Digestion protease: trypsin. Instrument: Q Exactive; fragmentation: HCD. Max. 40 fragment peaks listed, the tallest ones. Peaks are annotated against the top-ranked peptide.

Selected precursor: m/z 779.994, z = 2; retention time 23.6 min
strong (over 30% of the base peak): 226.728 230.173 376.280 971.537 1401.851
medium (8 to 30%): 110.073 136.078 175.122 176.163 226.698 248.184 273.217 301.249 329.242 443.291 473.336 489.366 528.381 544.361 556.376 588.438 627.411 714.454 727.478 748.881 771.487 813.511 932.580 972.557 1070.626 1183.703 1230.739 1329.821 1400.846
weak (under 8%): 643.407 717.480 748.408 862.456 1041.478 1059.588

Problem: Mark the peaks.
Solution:
* 376.280 = y1
* 489.366 = y2
* 588.438 = y3
* 717.480 = y4
* 932.580 = y6
* 1230.739 = y10
* 329.242 = b1
* 443.291 = b3
* 556.376 = b4
* 627.411 = b5
* 714.454 = b6
* 971.537 = b8
* 1070.626 = b9
* 1183.703 = b10
* 301.249 = a1
* 528.381 = a4
* 771.487 = parent-NH3++
* 230.173 = tag ion

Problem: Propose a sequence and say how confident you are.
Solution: [TMT6plex]-VGGIASQEVIK[TMT6plex]
Estimated probability: 99%

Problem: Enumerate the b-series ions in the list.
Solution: b1, b3, b4, b5, b6, b8, b9 and b10.

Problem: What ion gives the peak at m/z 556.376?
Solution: You are looking at b4 at m/z 556.376, which corresponds to the first 4 residues (VGGI), charge 1+.